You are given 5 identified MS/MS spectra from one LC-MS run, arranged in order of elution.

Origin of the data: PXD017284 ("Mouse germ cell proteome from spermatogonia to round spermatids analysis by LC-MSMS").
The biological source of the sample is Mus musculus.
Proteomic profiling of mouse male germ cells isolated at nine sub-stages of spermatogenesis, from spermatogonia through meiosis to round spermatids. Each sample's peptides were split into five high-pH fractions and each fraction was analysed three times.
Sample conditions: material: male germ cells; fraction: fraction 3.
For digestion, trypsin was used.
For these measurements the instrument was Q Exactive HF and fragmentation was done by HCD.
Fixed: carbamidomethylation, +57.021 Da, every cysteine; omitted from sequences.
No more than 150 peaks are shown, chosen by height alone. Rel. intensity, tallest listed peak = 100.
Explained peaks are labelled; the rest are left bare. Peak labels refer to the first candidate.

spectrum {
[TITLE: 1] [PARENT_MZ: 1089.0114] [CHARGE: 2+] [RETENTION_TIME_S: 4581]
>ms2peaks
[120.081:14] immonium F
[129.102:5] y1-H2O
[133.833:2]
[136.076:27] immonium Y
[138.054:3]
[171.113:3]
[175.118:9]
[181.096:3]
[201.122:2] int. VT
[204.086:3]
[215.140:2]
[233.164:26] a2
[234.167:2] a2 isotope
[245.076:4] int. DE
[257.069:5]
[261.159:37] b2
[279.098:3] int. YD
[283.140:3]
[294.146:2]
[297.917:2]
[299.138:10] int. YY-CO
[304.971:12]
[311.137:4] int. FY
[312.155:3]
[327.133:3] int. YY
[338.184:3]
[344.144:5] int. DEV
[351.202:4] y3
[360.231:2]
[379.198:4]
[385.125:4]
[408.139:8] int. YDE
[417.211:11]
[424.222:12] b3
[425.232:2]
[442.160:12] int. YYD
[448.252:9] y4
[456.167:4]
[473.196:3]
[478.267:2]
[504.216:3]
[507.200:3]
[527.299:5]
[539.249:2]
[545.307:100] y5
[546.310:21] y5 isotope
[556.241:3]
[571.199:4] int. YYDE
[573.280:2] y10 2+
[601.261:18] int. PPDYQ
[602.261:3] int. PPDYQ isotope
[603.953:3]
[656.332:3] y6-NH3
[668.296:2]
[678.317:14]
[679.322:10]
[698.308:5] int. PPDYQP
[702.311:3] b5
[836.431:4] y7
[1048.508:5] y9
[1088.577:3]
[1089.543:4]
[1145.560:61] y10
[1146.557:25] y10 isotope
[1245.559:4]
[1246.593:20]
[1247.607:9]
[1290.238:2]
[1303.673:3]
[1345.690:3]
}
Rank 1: LFYYDEVTPPDYQPPGFK isolated at M+1 [0.99]
Calculated monoisotopic mass: 2175.0201 Da
Intensity explained: 71%
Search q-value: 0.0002
Order taken from the database: L1-F2, Y4-D5, E6-T8, P10-D11, Y12-Q13, G16-K18

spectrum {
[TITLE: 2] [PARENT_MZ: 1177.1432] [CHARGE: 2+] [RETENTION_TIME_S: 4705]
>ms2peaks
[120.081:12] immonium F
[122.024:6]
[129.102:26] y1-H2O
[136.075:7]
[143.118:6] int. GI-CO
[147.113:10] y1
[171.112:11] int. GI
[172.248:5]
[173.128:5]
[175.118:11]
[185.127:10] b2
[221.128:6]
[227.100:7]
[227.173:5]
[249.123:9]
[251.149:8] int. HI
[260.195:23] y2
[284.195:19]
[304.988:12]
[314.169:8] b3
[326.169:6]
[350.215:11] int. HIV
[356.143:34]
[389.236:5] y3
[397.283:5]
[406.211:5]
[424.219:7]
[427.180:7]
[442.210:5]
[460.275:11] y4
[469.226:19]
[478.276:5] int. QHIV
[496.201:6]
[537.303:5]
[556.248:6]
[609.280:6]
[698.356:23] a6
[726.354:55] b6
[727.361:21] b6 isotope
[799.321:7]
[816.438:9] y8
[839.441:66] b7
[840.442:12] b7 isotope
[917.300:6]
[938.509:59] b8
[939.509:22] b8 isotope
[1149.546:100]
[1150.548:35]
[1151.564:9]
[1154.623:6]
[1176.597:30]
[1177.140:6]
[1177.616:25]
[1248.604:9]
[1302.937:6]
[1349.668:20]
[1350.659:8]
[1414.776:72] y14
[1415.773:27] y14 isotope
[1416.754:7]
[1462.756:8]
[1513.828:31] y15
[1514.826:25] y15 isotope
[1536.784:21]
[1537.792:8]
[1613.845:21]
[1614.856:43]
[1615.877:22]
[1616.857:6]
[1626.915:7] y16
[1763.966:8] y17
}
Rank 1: ALEFQHIVPISTVTGEGIAELK isolated at M+1 [0.99]
Calculated monoisotopic mass: 2351.2737 Da
Intensity explained: 49%
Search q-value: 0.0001
Order taken from the database: A1-L2, F4-Q5, P9-T14, G15-I18

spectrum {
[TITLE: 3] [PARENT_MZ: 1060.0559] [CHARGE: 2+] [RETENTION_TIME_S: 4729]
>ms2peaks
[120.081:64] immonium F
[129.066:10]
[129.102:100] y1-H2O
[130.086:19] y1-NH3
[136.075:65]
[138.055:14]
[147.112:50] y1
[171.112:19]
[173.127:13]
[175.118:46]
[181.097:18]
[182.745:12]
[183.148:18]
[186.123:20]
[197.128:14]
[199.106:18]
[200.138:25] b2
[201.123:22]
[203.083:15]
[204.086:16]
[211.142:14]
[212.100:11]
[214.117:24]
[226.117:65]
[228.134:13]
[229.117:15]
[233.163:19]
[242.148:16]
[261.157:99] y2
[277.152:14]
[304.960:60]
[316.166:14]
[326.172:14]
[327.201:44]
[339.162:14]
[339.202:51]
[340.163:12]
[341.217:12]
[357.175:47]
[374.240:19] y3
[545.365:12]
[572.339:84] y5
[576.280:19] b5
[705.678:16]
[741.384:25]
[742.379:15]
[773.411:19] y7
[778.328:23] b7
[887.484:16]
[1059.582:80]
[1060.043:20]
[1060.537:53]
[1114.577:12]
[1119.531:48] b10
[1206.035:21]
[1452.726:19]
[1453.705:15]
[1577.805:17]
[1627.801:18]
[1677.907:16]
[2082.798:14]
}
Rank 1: KAFNDSDIIDILSNPTLNK isolated at M+1 [0.99]
Calculated monoisotopic mass: 2117.1004 Da
Intensity explained: 33%
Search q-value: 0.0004
Order taken from the database: K1-A2, F3-D5, S6-D7, I8-D10, S13-N14, P15-T16

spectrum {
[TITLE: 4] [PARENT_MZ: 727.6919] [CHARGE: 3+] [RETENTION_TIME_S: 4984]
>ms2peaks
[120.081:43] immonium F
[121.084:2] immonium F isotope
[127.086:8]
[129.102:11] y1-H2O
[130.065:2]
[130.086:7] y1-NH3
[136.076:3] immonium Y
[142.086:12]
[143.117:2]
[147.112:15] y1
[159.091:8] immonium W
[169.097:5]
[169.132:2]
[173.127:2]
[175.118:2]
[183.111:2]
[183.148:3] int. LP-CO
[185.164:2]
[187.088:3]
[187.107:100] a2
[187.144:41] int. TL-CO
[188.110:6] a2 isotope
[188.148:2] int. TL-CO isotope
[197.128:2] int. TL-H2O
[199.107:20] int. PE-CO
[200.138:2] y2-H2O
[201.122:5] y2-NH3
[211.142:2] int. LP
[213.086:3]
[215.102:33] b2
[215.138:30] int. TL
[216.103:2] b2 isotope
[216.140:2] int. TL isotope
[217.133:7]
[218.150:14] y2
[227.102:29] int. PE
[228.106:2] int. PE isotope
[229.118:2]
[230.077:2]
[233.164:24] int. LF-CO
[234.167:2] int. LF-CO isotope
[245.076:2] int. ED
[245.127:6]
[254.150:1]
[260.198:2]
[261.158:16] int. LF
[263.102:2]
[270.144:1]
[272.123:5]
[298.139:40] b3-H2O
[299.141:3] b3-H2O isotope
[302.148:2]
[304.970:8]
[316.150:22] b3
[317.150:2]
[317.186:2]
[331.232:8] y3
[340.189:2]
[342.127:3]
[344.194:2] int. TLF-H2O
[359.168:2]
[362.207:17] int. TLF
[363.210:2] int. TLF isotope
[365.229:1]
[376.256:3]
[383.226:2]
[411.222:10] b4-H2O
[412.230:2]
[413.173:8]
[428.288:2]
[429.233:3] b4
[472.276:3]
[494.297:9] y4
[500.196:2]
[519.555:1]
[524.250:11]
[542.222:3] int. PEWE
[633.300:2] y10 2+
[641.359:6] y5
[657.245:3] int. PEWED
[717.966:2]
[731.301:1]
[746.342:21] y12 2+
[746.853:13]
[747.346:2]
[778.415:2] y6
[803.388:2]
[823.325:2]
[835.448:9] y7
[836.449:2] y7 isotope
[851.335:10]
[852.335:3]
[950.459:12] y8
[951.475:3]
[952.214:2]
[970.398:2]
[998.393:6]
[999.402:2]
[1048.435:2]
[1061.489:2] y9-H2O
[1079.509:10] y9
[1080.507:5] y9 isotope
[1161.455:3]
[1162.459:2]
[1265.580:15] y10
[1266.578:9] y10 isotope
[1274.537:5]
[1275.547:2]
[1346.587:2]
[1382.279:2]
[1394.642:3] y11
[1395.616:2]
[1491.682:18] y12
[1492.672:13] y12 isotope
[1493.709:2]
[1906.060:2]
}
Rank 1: DVTLFLPEWEDGHFYLAK isolated at M+1 [0.99]
Calculated monoisotopic mass: 2179.0626 Da
Intensity explained: 77%
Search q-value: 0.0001
Order taken from the database: D1-V2, F5-L6

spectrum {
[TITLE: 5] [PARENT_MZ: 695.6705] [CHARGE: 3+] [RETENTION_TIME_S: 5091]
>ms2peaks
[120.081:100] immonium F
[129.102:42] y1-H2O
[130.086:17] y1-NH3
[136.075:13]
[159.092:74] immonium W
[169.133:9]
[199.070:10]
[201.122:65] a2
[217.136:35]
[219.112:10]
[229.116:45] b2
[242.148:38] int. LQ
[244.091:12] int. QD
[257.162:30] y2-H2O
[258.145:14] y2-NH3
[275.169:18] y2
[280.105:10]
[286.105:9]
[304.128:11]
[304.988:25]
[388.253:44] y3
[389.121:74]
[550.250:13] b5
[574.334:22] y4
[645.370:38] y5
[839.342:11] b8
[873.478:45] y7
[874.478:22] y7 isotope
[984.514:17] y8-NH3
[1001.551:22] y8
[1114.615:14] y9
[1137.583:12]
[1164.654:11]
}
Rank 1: VESSFSSDMLQDLAWLQK isolated at M+1 [0.99]
Calculated monoisotopic mass: 2082.9932 Da
Intensity explained: 75%
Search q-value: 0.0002
Order taken from the database: V1-E2, S3-F5, S6-D8, D12-L13, Q17-K18